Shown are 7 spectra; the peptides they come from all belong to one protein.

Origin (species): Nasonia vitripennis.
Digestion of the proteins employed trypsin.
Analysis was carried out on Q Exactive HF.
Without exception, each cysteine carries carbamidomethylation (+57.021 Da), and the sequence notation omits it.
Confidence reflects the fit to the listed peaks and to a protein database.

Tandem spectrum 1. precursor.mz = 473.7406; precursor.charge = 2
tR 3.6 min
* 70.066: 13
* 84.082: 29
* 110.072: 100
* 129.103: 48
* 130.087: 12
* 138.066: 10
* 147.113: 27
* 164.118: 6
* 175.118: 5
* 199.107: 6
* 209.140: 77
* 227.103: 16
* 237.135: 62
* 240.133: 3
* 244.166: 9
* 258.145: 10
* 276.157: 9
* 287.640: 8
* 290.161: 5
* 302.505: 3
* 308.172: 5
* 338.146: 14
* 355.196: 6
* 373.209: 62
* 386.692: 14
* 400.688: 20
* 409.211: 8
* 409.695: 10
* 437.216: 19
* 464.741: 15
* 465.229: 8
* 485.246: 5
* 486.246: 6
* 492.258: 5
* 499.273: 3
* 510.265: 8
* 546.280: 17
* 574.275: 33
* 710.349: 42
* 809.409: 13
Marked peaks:
110.072  H immonium
209.140  a2
373.209  y3
237.135  b2
129.103  y1-H2O
710.349  y6
574.275  b5
84.082  K-NH3 immonium
147.113  y1
400.688  b7^2
437.216  b4
546.280  a5
227.103  int. PE
464.741  prec-H2O^2
338.146  int. AEH
809.409  y7
70.066  P immonium
130.087  y1-NH3
258.145  y2-H2O
276.157  y2
287.640  b5^2
510.265  y4
465.229  prec-NH3^2
199.107  int. PE-CO
355.196  y3-H2O
308.172  b3
290.161  b3-H2O
492.258  y4-H2O
Possible peptides:
1. HVAEHPEK | 0.99

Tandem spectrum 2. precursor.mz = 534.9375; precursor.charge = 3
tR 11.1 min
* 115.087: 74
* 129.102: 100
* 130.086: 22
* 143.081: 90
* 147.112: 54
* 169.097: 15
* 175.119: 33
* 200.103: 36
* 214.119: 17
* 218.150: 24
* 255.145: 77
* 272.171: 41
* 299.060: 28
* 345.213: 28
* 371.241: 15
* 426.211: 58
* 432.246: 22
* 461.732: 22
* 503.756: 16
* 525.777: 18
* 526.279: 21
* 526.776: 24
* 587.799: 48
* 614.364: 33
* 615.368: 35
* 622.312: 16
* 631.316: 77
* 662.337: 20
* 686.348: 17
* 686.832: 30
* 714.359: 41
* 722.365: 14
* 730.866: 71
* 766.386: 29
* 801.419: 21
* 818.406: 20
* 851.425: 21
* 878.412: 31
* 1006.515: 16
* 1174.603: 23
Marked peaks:
129.102  y1-H2O
143.081  b2
631.316  y12^2
115.087  a2
730.866  y14^2
147.112  y1
587.799  y11^2
200.103  int. AQ
878.412  y8
686.832  y13-NH3^2
766.386  y15^2
345.213  y3
1174.603  y11
432.246  y4
130.086  y1-NH3
662.337  y6
686.348  y13-H2O^2
214.119  b3
622.312  y12-H2O^2
1006.515  y9
503.756  y9^2
169.097  int. PA
Possible peptides:
1. AAAQSPAKTDTESPTK | 0.99

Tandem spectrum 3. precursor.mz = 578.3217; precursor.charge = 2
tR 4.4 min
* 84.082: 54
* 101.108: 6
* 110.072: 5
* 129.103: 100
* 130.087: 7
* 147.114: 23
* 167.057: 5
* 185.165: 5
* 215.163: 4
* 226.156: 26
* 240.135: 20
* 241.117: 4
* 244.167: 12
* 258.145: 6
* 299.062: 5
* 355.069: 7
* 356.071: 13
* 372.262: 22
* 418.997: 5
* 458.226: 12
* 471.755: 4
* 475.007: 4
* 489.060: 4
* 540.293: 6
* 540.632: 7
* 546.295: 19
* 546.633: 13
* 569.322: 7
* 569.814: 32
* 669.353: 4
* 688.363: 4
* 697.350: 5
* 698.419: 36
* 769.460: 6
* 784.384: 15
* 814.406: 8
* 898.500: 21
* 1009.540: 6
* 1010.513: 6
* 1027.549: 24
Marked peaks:
129.103  y1-H2O
84.082  K-NH3 immonium
698.419  y7
569.814  prec-NH3^2
226.156  int. PK
1027.549  y10
147.114  y1
372.262  y3
898.500  y9
240.135  b2-H2O
784.384  b8
458.226  b4
569.322  prec-H2O^2
130.087  y1-NH3
101.108  a1
1010.513  y10-NH3
258.145  b2
1009.540  b10
769.460  y8
697.350  b7
241.117  b2-NH3
Possible peptides:
1. KEEAPAASPKK | 0.99

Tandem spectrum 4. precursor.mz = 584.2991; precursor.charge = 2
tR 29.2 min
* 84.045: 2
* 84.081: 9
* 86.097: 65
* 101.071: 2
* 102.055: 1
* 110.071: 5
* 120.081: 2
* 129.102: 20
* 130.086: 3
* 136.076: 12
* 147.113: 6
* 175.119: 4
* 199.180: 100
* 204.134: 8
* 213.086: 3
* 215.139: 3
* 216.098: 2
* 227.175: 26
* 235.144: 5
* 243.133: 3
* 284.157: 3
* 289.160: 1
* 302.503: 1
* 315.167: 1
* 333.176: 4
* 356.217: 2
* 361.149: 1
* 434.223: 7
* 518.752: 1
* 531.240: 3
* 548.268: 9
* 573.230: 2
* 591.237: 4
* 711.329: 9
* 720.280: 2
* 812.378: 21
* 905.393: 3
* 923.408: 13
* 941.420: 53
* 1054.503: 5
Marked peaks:
199.180  a2
86.097  L/I immonium
941.420  y8
227.175  b2
812.378  y7
129.102  y1-H2O
923.408  y8-H2O
136.076  Y immonium
548.268  y5
711.329  y6
84.081  K-NH3 immonium
204.134  y2
434.223  y4
147.113  y1
1054.503  y9
333.176  y3
243.133  int. IE
215.139  int. IE-CO
130.086  y1-NH3
531.240  y5-NH3
84.045  E-H2O immonium
356.217  b3
216.098  int. NT
102.055  E immonium
315.167  y3-H2O
518.752  y9-H2O^2
Possible peptides:
1. LIETYNTEGK | 0.99

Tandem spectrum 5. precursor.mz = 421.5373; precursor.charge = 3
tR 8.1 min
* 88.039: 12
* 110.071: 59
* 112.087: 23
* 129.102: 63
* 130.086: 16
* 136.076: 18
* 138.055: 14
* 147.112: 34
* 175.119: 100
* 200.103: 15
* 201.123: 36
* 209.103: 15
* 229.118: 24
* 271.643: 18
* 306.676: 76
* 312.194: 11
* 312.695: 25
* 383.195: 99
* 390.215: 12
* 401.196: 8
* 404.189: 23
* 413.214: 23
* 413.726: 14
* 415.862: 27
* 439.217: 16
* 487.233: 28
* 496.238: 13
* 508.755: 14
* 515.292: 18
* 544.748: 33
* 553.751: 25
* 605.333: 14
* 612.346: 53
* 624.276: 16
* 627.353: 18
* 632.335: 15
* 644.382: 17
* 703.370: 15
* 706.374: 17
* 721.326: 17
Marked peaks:
175.119  y1
383.195  y9^3
544.748  b9^2
487.233  b8^2
415.862  prec-NH3^3
112.087  R-NH3 immonium
404.189  y3
136.076  Y immonium
271.643  b4^2
721.326  y6
624.276  y5
439.217  y7^2
508.755  y8-NH3^2
88.039  a1
Possible peptides:
1. DNRRPGYNDR | 0.99

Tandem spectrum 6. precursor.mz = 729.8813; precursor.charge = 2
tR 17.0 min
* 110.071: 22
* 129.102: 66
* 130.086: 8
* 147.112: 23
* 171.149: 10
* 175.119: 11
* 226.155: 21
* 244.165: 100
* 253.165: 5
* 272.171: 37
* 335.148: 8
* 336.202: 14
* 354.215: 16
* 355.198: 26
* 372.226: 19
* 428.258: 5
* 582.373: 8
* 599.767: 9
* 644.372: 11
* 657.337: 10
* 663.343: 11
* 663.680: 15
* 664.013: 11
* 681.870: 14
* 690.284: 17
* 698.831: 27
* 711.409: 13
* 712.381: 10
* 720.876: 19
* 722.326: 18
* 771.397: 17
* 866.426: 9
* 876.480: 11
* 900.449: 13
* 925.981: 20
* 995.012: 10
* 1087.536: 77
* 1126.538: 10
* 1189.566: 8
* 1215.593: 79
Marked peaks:
244.165  y2
1215.593  b11
1087.536  b10
129.102  y1-H2O
355.198  y3-NH3
147.112  y1
226.155  y2-H2O
720.876  prec-H2O^2
372.226  y3
354.215  y3-H2O
711.409  b6
130.086  y1-NH3
1189.566  y11
582.373  b5
253.165  b2-NH3
Possible peptides:
1. LRQALESSSDQPK | 0.99

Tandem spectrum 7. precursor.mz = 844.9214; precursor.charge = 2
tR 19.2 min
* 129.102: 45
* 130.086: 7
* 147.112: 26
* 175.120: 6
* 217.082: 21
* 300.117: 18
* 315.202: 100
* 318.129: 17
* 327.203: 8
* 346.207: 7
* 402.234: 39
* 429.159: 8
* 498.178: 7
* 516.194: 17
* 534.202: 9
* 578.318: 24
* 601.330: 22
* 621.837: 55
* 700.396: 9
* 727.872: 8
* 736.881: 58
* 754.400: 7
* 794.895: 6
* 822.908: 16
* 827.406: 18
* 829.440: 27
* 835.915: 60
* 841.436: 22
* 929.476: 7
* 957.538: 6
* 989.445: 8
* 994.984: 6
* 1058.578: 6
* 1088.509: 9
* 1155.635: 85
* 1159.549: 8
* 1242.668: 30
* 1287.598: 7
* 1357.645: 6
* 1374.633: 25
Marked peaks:
315.202  y3
1155.635  y11
835.915  prec-H2O^2
736.881  y14^2
621.837  y12^2
129.102  y1-H2O
402.234  y4
1242.668  y12
829.440  y8
147.112  y1
1374.633  b13
578.318  y11^2
601.330  y6
217.082  b2
300.117  b3-H2O
516.194  b5-H2O
318.129  b3
534.202  b5
1088.509  b10
700.396  y7
429.159  b4-H2O
727.872  y14-H2O^2
327.203  int. PTK
989.445  b9
1159.549  b11
1287.598  b12
130.086  y1-NH3
957.538  y9
1058.578  y10
Possible peptides:
1. TDTESPTKEVAQSPAK | 0.99

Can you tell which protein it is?
Uncharacterized protein (A0A7M7LJU2).

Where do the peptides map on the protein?
LRQALESSSDQPK (33-45), KEEAPAASPKK (187-197), AAAQSPAKTDTESPTK (311-326), TDTESPTKEVAQSPAK (319-334), HVAEHPEK (727-734), LIETYNTEGK (878-887), DNRRPGYNDR (919-928).

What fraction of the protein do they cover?
They cover 76 of 1183 residues (6%).